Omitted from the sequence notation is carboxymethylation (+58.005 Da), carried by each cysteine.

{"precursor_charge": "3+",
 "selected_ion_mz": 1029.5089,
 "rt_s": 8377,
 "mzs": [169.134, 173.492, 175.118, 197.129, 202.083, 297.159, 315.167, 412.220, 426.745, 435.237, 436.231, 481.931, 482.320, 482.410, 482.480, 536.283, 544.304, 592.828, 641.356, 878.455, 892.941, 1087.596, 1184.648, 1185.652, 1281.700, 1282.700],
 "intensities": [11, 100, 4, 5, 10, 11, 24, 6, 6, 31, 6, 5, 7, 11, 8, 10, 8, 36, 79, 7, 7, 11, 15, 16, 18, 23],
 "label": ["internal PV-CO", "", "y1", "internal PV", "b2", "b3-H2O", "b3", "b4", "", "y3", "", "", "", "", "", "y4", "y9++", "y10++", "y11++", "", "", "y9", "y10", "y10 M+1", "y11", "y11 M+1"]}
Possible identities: {"NSLPVPVLETYNTCDTPPPLNNLTPYR": "90%"}
Modifications: only the fixed ones
Calculated mass: 3085.5067 Da
Error: -0.6 ppm
Share of listed intensity explained: 67%
Cleavages seen: 9 of 26
From protein: Actin-binding protein WASF2 (WASF2, Q9Y6W5)
Organism: Homo sapiens
Order not shown by the fragments: N1-S2, V5-T16, P19-L23, P25-Y26

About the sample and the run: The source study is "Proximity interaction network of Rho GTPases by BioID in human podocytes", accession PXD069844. The sample was taken from Homo sapiens. Peptides were generated by digestion with trypsin. Acquired on Orbitrap Fusion.